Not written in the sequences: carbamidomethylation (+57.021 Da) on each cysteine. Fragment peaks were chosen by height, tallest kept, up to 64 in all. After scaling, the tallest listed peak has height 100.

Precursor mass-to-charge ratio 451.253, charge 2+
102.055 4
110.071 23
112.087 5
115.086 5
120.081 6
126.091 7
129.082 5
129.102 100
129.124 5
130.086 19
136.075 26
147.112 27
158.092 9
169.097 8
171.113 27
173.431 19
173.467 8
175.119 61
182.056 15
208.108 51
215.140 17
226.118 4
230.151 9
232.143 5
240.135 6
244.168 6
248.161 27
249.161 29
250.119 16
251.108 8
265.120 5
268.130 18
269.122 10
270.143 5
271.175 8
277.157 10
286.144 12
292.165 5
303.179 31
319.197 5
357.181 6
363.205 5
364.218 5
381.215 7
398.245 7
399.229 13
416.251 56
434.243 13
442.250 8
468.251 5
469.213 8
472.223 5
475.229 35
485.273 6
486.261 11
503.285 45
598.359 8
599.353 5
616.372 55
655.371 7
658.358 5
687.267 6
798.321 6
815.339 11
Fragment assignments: y1 147.112 | y2 248.161 | y3 319.197 | y4 416.251 | y5 503.285 | y6 616.372 | b2 286.144 | b3 399.229 | b4 486.261 | b5(2+) 292.165 | y1-H2O 129.102 | y1-NH3 130.086 | y2-H2O 230.151 | y4-H2O 398.245 | y5-H2O 485.273 | y6-H2O 598.359 | y6-NH3 599.353 | y7-NH3(2+) 364.218 | b2-H2O 268.130 | b3-H2O 381.215 | b4-H2O 468.251 | precursor-H2O(2+) 442.250 | internal SPAT 357.181
Putative peptide: [+42.0106]-DKLSPATK
Probability: 90%
Elemental formula: C39H68N10O14
Calculated mass: 900.4916 Da
Explained intensity: 46%
Bonds covered: 6 of 7
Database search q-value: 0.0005
Protein match: Histidine ammonia-lyase 1 (hutH1, Q8RFC2)
Protein positions: 461-468
Taxon: Fusobacterium nucleatum
Measured neutral mass: 900.491 Da
Order not shown by the fragments: D1-K2

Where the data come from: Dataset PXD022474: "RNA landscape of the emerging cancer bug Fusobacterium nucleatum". In terms of species, the sample is from Fusobacterium nucleatum subsp. nucleatum ATCC 23726. Conditions of this sample: strain: ATCC 23726. The proteins had been digested by trypsin. For these measurements the instrument was Orbitrap Fusion and fragmentation was done by HCD.